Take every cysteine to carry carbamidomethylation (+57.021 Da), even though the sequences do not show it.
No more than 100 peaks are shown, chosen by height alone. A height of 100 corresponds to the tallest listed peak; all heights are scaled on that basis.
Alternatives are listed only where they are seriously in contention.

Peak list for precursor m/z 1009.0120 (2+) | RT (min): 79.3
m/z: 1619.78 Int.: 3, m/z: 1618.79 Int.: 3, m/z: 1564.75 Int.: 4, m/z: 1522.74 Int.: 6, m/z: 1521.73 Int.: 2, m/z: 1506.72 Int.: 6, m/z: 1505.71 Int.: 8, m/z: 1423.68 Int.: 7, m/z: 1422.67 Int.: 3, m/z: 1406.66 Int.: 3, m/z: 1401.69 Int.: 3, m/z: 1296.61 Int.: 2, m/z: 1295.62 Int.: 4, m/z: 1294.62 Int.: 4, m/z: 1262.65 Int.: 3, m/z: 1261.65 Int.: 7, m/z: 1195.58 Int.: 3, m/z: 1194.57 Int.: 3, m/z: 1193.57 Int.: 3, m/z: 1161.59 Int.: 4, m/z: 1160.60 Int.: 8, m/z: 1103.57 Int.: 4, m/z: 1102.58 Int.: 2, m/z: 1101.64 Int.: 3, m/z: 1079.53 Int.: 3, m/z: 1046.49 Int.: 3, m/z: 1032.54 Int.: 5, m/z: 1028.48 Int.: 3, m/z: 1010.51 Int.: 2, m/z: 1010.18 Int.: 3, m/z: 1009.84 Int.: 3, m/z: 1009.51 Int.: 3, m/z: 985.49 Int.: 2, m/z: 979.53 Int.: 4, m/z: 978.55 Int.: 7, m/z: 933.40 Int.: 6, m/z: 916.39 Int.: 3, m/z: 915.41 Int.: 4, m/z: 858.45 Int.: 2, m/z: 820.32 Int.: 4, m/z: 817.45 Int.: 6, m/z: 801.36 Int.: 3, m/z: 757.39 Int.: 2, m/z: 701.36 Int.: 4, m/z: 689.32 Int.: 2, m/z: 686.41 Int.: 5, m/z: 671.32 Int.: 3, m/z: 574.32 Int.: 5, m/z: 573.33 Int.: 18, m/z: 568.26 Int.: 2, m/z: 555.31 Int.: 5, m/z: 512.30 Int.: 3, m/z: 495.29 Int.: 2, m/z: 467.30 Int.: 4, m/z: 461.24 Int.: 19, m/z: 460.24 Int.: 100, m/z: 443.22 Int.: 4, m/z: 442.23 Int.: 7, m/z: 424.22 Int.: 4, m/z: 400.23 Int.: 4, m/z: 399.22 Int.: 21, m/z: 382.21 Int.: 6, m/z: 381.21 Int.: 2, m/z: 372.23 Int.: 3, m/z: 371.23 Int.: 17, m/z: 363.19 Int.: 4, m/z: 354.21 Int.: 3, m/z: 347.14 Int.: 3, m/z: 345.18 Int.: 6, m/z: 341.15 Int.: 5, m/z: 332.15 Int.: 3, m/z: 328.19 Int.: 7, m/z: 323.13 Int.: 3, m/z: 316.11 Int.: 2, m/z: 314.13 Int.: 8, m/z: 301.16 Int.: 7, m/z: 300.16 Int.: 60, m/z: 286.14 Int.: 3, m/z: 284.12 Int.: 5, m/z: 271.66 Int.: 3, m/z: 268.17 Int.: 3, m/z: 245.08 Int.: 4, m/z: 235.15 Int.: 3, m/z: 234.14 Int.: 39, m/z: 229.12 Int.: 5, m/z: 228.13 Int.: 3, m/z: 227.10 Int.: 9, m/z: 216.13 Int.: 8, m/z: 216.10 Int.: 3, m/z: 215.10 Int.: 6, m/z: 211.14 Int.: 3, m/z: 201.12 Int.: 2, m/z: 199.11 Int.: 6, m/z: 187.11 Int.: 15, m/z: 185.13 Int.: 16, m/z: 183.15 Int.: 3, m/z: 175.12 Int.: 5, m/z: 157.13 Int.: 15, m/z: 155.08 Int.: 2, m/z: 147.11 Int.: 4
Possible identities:
#1 AIDVIDETGASQMLLP[Oxidation]E[Methyl]GK, 0.90
Modifications: oxidation on P16 and methylation on E17
Molecular formula: C86H145N21O32S
Monoisotopic mass: 2016.0085 Da
Precursor error: +0.5 ppm
Intensity explained: 62%
Backbone bonds with an ion: 13 of 18
Marked peaks: y4 = 460.24 | b3 = 300.16 | b4 = 399.22 | y4 iso1 = 461.24 | y5 = 573.33 | a4 = 371.23 | b2 = 185.13 | a2 = 157.13 | y2-NH3 = 187.11 | internal P[Oxidation]E[Methyl]G = 314.13 | y14 = 1505.71 | y11 = 1160.60 | y4-H2O = 442.23 | internal IDV = 328.19 | y12 = 1261.65 | b3 iso1 = 301.16 | y14 iso1 = 1506.72 | internal DV = 215.10 | y7 = 817.45 | y9 = 1032.54 | y5 iso1 = 574.32 | internal ID = 229.12 | y5-H2O = 555.31 | y6 = 686.41 | y10 = 1103.57 | y4-NH3 = 443.22 | y1 = 147.11 | b4 iso1 = 400.23 | internal DE = 245.08 | y12 iso1 = 1262.65 | internal SQ = 216.10 | internal SQM = 347.14 | y15 = 1618.79 | a4 iso1 = 372.23 | b5 = 512.30 | b10 = 985.49 | b4-H2O = 381.21 | internal ID-CO = 201.12

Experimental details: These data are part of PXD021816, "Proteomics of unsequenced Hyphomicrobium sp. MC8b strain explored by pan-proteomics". Sample from Hyphomicrobium sp. MC8b. The sample: strain: MC8b; material: cells; medium: mineral minimal medium; time: exponential phase; genome: PRJEB40967. The protease here was trypsin. The mass spectrometer used for acquisition was Q Exactive HF.